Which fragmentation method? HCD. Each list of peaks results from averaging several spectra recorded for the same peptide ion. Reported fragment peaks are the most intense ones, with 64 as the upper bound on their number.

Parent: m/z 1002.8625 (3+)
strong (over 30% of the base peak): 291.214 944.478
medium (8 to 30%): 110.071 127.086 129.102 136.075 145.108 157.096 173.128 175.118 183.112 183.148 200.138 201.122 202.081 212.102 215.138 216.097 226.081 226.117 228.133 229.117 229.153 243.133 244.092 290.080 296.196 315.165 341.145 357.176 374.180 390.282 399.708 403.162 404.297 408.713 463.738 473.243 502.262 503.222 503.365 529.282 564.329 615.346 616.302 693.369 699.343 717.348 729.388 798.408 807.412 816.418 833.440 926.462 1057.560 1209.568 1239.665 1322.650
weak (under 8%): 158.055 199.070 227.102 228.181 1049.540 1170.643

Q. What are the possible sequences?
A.
#1 [+144.1021]-VEELNSQILSISNIIC[+57.0215]EINEC[+57.0215]LK[+144.1021]	almost certain, 99%

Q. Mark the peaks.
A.
cleaved tag	145.108
LS-CO internal	173.128
LS-H2O internal	183.112
LN-CO internal	200.138
LS internal	201.122
NS internal	202.081
EL-CO internal	215.138
SQ internal	216.097
NE-H2O internal	226.081
LN internal	228.133
EL internal	243.133
NE internal	244.092
C[+57.0215]E internal	290.080
y1+	291.214
LNS internal	315.165
ELN internal	357.176
IC[+57.0215]E internal	403.162
y2+	404.297
b3+	502.262
y3+	564.329
b4+	615.346
y4+	693.369
b5+	729.388
b6-H2O+	798.408
y5+	807.412
b6+	816.418
b7-H2O+	926.462
b7+	944.478
y7+	1049.540
b8+	1057.560
b9+	1170.643
y8+	1209.568
b10-H2O+	1239.665
y9+	1322.650

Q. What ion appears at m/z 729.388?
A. What appears at m/z 729.388 is b5+, namely the first 5 residues (VEELN), charge 1+.

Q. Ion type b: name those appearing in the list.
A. b3, b4, b5, b6, b7, b8 and b9.

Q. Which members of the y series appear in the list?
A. y1, y2, y3, y4, y5, y7, y8 and y9.